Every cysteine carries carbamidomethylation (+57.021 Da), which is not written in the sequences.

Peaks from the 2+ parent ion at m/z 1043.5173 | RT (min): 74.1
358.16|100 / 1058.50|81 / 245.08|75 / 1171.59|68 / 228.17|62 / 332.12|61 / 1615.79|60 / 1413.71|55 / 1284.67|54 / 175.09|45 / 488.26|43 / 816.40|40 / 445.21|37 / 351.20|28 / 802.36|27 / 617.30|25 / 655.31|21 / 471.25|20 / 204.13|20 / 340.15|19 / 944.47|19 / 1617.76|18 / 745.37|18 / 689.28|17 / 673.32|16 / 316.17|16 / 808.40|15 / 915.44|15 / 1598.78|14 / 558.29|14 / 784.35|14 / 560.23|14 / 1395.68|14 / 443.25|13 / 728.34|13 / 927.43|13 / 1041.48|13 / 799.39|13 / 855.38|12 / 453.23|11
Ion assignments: 204.13 y(2)+, 351.20 y(3)+, 488.26 y(4)+, 617.30 y(5)+, 745.37 y(6)+, 816.40 y(7)+, 944.47 y(8)+, 1058.50 y(9)+, 1171.59 y(10)+, 1284.67 y(11)+, 1413.71 y(12)+, 1615.79 y(13)+, 808.40 y(13)++, 245.08 b(2)+, 358.16 b(3)+, 471.25 b(4)+, 673.32 b(5)+, 802.36 b(6)+, 915.44 b(7)+, 1598.78 b(13)+, 728.34 y(6)-NH3+, 927.43 y(8)-NH3+, 1041.48 y(9)-NH3+, 1395.68 y(12)-H2O+, 340.15 b(3)-H2O+, 453.23 b(4)-H2O+, 655.31 b(5)-H2O+, 784.35 b(6)-H2O+, 443.25 a(4)+, 316.17 internal IW[Oxidation], 332.12 internal W[Oxidation]E, 445.21 internal IW[Oxidation]E, 558.29 internal LIW[Oxidation]E
Sequences that fit:
#1 EDLIW[Oxidation]ELLNQAQEHFGK [good, 90%]
Modifications: oxidation on W5
Precursor mass error: +1.6 ppm
Intensity explained: 85%
Backbone bonds with an ion: 14 of 16
Protein: Serotransferrin (TF, P02787)
Location: 279-295
Neutral mass: 2085.020 Da

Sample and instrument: Sample origin: Homo sapiens. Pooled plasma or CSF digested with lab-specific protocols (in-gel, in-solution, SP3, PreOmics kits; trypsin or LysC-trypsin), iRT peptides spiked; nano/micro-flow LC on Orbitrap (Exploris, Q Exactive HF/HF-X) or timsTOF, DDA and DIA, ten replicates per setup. Protein cleavage by trypsin. These are HCD spectra.